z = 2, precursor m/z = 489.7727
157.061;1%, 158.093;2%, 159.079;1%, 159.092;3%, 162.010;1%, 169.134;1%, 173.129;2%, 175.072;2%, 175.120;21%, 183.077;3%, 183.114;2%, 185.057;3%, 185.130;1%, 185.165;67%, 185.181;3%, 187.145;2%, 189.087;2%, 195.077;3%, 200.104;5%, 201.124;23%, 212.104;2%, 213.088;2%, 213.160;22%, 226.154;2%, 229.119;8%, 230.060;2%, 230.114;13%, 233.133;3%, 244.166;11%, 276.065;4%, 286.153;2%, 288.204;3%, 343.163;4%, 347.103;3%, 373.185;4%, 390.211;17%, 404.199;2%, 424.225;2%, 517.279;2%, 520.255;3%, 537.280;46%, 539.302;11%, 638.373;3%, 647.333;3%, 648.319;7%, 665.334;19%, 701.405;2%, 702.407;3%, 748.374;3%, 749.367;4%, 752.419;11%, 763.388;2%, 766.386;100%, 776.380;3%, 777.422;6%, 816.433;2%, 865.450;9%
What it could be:
1) LVTQFSQR 99%
PTMs: none | Molecular formula: C43H71N13O13 | Calculated mass: 977.5294 Da | Explained intensity: 74% | Bond coverage: 6 of 7 | Protein match: Coatomer subunit gamma (COP4, B8CB37) | Position in protein: 246-253 | Observed mass: 977.531 Da | Residues whose order the peaks leave open: S6-Q7
Assigned peaks: 766.39 -> y6, 185.17 -> a2, 537.28 -> y4, 201.12 -> internal-VT, 213.16 -> b2, 175.12 -> y1, 665.33 -> y5, 390.21 -> y3, 230.11 -> internal-TQ, 865.45 -> y7, 373.19 -> y3-NH3, 749.37 -> y6-NH3, 647.33 -> y5-H2O, 520.26 -> y4-NH3, 748.37 -> y6-H2O, 183.11 -> internal-VT-H2O, 212.10 -> internal-TQ-H2O, 286.15 -> y2-NH3, 173.13 -> internal-VT-CO, 424.23 -> y7-H2O²⁺, 158.09 -> y1-NH3

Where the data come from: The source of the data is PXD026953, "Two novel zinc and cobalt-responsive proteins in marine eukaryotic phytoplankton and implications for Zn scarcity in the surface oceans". For digestion, trypsin was used. These spectra were measured on Q Exactive.